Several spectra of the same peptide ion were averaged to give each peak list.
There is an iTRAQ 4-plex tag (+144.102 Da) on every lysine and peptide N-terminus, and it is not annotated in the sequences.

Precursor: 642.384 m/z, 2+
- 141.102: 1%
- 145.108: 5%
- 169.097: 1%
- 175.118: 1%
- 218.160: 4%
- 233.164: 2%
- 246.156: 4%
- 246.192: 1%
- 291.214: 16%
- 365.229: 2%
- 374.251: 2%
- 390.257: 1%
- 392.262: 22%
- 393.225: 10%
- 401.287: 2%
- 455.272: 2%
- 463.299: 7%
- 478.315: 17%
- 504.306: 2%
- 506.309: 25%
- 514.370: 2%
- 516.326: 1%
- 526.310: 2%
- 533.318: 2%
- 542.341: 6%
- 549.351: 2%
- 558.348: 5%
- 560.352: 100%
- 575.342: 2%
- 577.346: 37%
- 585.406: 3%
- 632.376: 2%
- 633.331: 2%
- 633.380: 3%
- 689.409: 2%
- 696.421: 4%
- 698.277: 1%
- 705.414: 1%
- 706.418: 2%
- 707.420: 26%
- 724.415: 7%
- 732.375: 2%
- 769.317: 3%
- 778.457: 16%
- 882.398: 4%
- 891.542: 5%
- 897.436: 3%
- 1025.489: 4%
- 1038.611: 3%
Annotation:
291.214 y1 +K
392.262 y2 +T
463.299 y3 +A
560.352 y4 +P
707.420 y5 +F
778.457 y6 +A
891.542 y7 +L
1038.611 y8 +F
246.156 b1 +T
393.225 b2 +F
506.309 b3 +L
577.346 b4 +A
724.415 b5 +F
374.251 y2-H2O
542.341 y4-H2O
689.409 y5-H2O
218.160 a1
365.229 a2
478.315 a3
549.351 a4
696.421 a5
633.380 parent-H2O 2+
141.102 internal-PA-CO
169.097 internal-PA
145.108 cleaved tag
Ranked matches:
#1 TFLAFPATK	confident
Modified residues: only the fixed ones | Share of listed intensity explained: 86%

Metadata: This one is from Plasmodium falciparum. Fragmentation type: HCD.